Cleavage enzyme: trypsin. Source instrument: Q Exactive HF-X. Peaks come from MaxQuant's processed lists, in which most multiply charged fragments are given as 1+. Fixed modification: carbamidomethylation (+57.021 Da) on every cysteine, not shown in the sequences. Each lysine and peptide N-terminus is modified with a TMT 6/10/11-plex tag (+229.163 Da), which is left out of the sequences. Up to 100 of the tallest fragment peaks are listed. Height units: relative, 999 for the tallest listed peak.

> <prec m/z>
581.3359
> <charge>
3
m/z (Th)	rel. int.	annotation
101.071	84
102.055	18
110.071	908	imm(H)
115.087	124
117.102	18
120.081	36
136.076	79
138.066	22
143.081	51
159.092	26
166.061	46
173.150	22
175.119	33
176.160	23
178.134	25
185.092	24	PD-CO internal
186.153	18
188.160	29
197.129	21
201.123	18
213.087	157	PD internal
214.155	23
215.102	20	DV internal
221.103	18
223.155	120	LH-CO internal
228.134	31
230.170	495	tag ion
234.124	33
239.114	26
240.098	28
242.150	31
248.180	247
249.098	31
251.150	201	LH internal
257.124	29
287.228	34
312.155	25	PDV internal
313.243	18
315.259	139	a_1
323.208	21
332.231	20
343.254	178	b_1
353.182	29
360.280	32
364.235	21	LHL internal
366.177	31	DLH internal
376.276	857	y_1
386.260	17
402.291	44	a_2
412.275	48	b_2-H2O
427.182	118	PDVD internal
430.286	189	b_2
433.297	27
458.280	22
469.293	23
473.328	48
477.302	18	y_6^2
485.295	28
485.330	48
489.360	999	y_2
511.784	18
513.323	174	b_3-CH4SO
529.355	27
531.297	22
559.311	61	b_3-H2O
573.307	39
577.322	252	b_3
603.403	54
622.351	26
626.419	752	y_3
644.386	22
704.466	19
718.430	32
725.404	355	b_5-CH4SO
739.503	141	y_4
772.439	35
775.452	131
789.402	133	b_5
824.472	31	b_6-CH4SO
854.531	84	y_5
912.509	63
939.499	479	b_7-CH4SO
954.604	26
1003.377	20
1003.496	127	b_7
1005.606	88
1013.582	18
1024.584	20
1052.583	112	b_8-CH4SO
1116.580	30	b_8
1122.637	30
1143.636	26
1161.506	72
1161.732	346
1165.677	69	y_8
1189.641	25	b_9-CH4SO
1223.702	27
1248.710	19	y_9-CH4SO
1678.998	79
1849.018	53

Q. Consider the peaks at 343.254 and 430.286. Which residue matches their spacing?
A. A difference of 87.032 is observed; it matches serine (S), residue mass 87.032.

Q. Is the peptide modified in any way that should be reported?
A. Yes, record oxidation on M3.

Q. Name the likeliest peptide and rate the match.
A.
1) ISM(+15.99)PDVDLHLK: 99%